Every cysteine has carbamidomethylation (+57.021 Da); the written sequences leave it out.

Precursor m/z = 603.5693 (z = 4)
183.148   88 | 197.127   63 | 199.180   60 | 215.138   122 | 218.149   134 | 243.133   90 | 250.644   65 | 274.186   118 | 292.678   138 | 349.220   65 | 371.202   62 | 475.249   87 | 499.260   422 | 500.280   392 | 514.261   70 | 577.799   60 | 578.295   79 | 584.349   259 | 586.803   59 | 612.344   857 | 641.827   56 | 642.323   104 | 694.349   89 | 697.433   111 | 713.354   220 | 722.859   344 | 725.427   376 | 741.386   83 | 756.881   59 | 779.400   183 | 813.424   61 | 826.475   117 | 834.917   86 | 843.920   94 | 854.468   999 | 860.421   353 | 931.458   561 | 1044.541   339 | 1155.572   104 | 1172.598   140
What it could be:
#1 VRDQLLEIGSQQLAFTHQEAK 99%
Modified residues: none; Chemical formula: C105H171N31O34; Precursor mass error: -5.1 ppm; Precursor neutral mass: 2410.248 Da; Order not fixed by the main ion series: V1-D3, S10-Q11, T16-H17, Q18-E19, A20-K21
Fragment assignments: LE-CO internal 215.138 | y2 218.149 | LE internal 243.133 | b3 371.202 | y4 475.249 | b4 499.260 | y9-NH3^2+ 514.261 | y10-H2O^2+ 577.799 | y10-NH3^2+ 578.295 | a5 584.349 | y10^2+ 586.803 | b5 612.344 | y11-H2O^2+ 641.827 | y11-NH3^2+ 642.323 | y12^2+ 694.349 | a6 697.433 | y6 713.354 | y13^2+ 722.859 | b6 725.427 | y14^2+ 779.400 | a7 826.475 | y15-H2O^2+ 834.917 | y15^2+ 843.920 | b7 854.468 | y7 860.421 | y8 931.458 | y9 1044.541 | y10-NH3 1155.572 | y10 1172.598

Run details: Proteins were subjected to digestion with trypsin. Fragmentation was carried out by HCD, with Orbitrap Fusion Lumos as the instrument.